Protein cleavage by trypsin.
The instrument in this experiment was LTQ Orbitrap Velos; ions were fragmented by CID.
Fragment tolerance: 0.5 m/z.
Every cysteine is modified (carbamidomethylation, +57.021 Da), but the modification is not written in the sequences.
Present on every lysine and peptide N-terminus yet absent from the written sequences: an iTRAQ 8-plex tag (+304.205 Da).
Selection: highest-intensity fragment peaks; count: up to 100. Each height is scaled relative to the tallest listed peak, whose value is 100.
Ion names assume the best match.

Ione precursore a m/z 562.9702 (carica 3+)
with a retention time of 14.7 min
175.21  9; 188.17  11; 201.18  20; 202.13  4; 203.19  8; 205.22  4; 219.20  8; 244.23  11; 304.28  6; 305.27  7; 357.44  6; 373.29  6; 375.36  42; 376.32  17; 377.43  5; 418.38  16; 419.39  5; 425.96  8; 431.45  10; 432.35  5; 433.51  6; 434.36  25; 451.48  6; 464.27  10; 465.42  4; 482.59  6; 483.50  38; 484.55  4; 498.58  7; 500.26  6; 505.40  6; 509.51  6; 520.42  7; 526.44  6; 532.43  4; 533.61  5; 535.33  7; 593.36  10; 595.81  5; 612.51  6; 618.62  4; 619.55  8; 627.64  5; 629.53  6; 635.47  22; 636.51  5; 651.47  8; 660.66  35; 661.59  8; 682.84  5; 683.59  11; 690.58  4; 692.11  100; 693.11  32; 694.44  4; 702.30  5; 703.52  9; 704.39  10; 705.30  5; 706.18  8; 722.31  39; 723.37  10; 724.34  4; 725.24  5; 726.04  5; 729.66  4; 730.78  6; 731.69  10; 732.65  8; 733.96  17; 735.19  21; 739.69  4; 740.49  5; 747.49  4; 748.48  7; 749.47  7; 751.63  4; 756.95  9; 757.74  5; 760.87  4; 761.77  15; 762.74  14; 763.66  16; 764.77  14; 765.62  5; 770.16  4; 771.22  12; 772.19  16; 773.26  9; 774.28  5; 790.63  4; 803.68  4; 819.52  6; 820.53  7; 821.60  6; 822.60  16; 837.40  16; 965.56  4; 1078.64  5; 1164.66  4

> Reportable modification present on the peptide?
None.

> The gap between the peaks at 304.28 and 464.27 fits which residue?
The spacing comes out at 159.99. That corresponds to cysteine (C) with carbamidomethylation, residue mass 160.03.

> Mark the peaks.
mz,ion
175.21,y1+
304.28,y2+
418.38,b1+
425.96,b2++
464.27,y3+
465.42,y3+ iso1
483.50,b3++
593.36,y4+
612.51,b5++
635.47,y7++
683.59,b6-H2O++
692.11,b6++
722.31,y5+
723.37,y5+ iso1
756.95,b7++
822.60,a2+
837.40,y6+
965.56,b3+

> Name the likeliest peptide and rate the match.
LKDEECER
Certainty: confident, 99%
Competing matches: none in contention

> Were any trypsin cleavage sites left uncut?
1 altogether: after K2.

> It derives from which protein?
Guanine nucleotide exchange factor for Rab-3A (Rab3il1, Q99NH3, Rattus norvegicus), residues 93 to 100; number of other genes with the same peptide: 1.

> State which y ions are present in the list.
y1, y2, y3, y4, y5, y6 and y7.